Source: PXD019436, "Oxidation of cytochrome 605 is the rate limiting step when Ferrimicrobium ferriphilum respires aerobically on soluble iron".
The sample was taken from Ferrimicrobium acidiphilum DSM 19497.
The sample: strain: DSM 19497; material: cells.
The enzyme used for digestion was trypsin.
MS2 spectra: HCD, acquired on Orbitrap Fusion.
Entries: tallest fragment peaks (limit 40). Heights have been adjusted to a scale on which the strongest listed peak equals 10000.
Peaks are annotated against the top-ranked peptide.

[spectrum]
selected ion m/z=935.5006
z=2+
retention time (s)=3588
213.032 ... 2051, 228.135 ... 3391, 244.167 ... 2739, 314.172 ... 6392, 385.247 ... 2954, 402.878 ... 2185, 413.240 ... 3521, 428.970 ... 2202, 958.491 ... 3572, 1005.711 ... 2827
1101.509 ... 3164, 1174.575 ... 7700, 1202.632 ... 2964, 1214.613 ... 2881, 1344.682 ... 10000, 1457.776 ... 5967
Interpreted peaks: y(12) (1344.682), y(10) (1174.575), b(3) (314.172), y(13) (1457.776), y(8) (958.491), b(4) (413.240), a(4) (385.247), y(2) (244.167)
Candidates, best first:
* VVDVLGLSQ(+0.98)YEATLHPK (prob. 85%)
Mods: deamidation on Q9
Theoretical neutral mass: 1868.9884 Da
Cleavages seen: 6 of 16
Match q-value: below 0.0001
Taxon: Ferrimicrobium acidiphilum